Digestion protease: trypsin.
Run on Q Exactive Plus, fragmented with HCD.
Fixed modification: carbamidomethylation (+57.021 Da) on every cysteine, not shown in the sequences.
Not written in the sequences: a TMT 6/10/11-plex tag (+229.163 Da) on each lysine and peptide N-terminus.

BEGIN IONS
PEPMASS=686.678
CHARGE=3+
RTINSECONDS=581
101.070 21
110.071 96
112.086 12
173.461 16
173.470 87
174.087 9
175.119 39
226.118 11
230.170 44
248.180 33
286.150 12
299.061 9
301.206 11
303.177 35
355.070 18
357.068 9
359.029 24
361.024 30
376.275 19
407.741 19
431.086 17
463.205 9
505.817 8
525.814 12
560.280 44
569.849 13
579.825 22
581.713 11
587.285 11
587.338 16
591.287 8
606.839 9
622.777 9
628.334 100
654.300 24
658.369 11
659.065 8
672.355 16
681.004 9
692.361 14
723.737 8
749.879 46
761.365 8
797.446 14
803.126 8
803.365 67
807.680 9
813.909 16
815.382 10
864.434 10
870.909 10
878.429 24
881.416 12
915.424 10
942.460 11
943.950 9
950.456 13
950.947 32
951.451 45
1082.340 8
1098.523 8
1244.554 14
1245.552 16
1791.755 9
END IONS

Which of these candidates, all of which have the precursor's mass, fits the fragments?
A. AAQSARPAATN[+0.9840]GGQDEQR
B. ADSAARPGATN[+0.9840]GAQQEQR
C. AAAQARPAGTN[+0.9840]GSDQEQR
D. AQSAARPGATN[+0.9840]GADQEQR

D, namely AQSAARPGATN[+0.9840]GADQEQR.

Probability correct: 98%
Peak annotations:
| m/z | ion |
|---|---|
| 101.070 | immonium Q |
| 112.086 | immonium R-NH3 |
| 175.119 | y1 |
| 226.118 | PGA internal |
| 230.170 | tag ion |
| 286.150 | y2-NH3 |
| 301.206 | b1 |
| 303.177 | y2 |
| 407.741 | b6++ |
| 560.280 | y4 |
| 587.338 | b4 |
| 622.777 | y12++ |
| 628.334 | b11++ |
| 658.369 | b5 |
| 681.004 | p-NH3+++ |
| 692.361 | b13++ |
| 749.879 | b14++ |
| 797.446 | b6-NH3 |
| 803.365 | y7 |
| 813.909 | b15++ |
| 815.382 | y16++ |
| 870.909 | y17-NH3++ |
| 878.429 | b16++ |
| 942.460 | b17++ |
| 1244.554 | y12 |
| 1245.552 | y12 isotope |